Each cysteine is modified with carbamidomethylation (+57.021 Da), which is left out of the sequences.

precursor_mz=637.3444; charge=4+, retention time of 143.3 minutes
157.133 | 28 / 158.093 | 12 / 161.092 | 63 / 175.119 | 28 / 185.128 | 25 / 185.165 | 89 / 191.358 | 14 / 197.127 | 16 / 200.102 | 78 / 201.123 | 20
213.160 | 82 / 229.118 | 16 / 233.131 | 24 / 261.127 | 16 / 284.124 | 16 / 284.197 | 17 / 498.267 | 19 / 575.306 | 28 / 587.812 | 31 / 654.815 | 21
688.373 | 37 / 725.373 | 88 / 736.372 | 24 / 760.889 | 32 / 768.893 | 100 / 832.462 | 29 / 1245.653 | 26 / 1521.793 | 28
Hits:
* VLADLAVHEPEAFGAIVAQAQAALAA [90%]
Modifications: none
Molecular formula: C115H184N30O35
Monoisotopic mass: 2545.3540 Da
Precursor mass error: -2.2 ppm
Bonds covered: 7 of 25
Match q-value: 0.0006
Neutral mass: 2545.348 Da
Stretches of unproven order: V1-L2, D4-E11, F13-G14, I16-L24
Identified fragments:
157.133 | 28 = int LA-CO / 158.093 | 12 = unknown / 161.092 | 63 = y2 / 175.119 | 28 = unknown / 185.128 | 25 = int LA / 185.165 | 89 = a2 / 191.358 | 14 = unknown / 197.127 | 16 = unknown / 200.102 | 78 = int AQ / 201.123 | 20 = int DL-CO
213.160 | 82 = b2 / 229.118 | 16 = int DL / 233.131 | 24 = unknown / 261.127 | 16 = unknown / 284.124 | 16 = unknown / 284.197 | 17 = b3 / 498.267 | 19 = unknown / 575.306 | 28 = unknown / 587.812 | 31 = b11²⁺ / 654.815 | 21 = unknown
688.373 | 37 = unknown / 725.373 | 88 = b14²⁺ / 736.372 | 24 = unknown / 760.889 | 32 = b15²⁺ / 768.893 | 100 = unknown / 832.462 | 29 = unknown / 1245.653 | 26 = b12 / 1521.793 | 28 = unknown

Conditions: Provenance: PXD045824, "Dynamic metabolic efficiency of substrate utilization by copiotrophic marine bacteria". Species in the dataset: Alteromonas macleodii and Ruegeria pomeroyi DSS-3. The sample: strain: DSS-3; material: cells; medium: acetate. The protein sample was treated with trypsin for digestion. The peptides were measured on Orbitrap Fusion.